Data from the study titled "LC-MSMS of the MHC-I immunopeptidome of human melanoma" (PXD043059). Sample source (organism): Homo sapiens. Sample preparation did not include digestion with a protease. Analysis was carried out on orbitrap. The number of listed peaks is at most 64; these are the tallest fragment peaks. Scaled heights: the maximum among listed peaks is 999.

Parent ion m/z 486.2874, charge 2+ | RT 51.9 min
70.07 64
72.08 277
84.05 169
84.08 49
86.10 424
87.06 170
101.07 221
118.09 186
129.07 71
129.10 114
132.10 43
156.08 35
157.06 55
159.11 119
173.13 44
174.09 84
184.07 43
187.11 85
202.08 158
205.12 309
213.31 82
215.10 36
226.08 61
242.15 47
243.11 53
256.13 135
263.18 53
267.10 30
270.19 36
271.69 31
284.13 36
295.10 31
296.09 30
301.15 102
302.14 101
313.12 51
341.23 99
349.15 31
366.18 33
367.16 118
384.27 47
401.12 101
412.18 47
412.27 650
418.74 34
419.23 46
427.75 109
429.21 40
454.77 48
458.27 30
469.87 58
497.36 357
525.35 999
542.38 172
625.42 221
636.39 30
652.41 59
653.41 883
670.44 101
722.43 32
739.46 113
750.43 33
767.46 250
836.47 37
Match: RLAALQNSV
Estimated probability: 0.99
Mods: none
Monoisotopic mass: 970.5560 Da
Mass error: +4.4 ppm
Bond coverage: 7 of 8
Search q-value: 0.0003
From protein: Fibulin-7 (FBLN7, Q53RD9)
Species: Homo sapiens
Observed mass: 970.560 Da
Stretches of unproven order: R1-L2
Interpreted peaks: y1 = 118.09 | y2 = 205.12 | b2 = 270.19 | b3 = 341.23 | b4 = 412.27 | b5 = 525.35 | b5++ = 263.18 | b6 = 653.41 | b7 = 767.46 | b8++ = 427.75 | y2-H2O = 187.11 | y3-H2O = 301.15 | y3-NH3 = 302.14 | y4-H2O = 429.21 | b6-NH3 = 636.39 | b7-NH3 = 750.43 | b8-H2O = 836.47 | b8-H2O++ = 418.74 | b8-NH3++ = 419.23 | a4 = 384.27 | a5 = 497.36 | a6 = 625.42 | a7 = 739.46 | internal NS-CO = 174.09 | internal NS-H2O = 184.07 | internal NS = 202.08 | internal LQ = 242.15 | internal QN = 243.11 | V immonium = 72.08 | Q-NH3 immonium = 84.05 | L/I immonium = 86.10 | N immonium = 87.06 | Q immonium = 101.07